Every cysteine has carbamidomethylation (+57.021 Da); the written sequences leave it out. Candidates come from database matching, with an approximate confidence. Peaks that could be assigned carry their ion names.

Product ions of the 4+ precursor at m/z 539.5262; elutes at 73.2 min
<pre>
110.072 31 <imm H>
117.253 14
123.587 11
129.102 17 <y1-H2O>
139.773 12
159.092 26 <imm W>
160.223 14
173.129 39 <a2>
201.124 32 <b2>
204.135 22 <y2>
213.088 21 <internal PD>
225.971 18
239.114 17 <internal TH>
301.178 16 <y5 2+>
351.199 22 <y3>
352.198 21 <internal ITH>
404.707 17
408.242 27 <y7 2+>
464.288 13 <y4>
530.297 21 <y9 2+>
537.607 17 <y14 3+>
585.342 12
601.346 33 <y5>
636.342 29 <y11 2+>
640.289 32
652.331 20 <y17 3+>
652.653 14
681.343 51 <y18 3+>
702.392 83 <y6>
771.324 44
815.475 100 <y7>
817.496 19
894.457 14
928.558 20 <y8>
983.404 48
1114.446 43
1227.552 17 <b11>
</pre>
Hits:
1) ISGWTHAMPDMIITHLFGK (high, 99%)
Modified residues: none
Calculated monoisotopic mass: 2154.0754 Da
Precursor mass error: +0.1 ppm
Backbone bonds with an ion: 12 of 18
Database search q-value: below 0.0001

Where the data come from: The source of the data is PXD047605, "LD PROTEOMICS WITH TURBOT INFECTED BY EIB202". The origin of the sample is Scophthalmus maximus. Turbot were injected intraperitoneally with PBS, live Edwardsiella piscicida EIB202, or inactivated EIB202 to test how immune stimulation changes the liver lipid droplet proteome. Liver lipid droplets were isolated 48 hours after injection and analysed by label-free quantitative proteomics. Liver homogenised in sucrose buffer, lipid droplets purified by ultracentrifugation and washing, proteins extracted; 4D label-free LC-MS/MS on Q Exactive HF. Recorded for this sample: material: liver lipid droplets; time: 48 hours post-injection; treatment: PBS injection (control). Protein cleavage by trypsin. The peptide ions were fragmented by HCD; the mass spectrometer was Q Exactive HF.